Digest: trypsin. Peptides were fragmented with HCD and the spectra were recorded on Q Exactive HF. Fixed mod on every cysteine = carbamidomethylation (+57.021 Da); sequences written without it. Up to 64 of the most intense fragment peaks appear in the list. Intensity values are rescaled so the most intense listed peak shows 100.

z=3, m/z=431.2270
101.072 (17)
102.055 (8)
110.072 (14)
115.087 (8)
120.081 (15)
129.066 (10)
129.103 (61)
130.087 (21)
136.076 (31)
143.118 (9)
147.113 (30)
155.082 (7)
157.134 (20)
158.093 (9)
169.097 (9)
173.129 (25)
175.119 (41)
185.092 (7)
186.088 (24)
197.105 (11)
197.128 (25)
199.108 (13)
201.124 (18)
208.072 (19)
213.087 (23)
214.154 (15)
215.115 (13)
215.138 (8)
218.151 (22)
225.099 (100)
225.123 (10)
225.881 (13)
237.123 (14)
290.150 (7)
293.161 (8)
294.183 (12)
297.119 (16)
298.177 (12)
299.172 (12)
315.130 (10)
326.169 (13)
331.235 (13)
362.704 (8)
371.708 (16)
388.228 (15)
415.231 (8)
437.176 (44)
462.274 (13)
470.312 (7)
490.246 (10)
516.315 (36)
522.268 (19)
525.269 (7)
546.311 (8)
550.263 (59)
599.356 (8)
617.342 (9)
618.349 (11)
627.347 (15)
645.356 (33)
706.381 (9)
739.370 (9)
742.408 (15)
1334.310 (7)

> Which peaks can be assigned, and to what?
147.11 is y1 | 218.15 is y2 | 331.24 is y3 | 516.32 is y5 | 645.36 is y6 | 742.41 is y7 | 371.71 is y7^2+ | 225.10 is b2 | 437.18 is b4 | 550.26 is b5 | 129.10 is y1-H2O | 130.09 is y1-NH3 | 201.12 is y2-NH3 | 627.35 is y6-H2O | 362.70 is y7-H2O^2+ | 197.11 is a2 | 522.27 is a5 | 297.12 is internal EGQ-H2O | 299.17 is internal GQL | 315.13 is internal EGQ | 326.17 is internal PDL | 525.27 is internal PEGQL | 101.07 is imm Q | 102.06 is imm E | 110.07 is imm H

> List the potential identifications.
SHPDLPEGQLAK - 0.99

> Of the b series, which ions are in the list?
b2, b4 and b5.

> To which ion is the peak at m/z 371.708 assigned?
Peak at m/z 371.708, assigned y7^2+: the last 7 residues (PEGQLAK), charge 2+.

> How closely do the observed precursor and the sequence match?
Theoretical m/z = 431.2262, thus error = +1.8 ppm.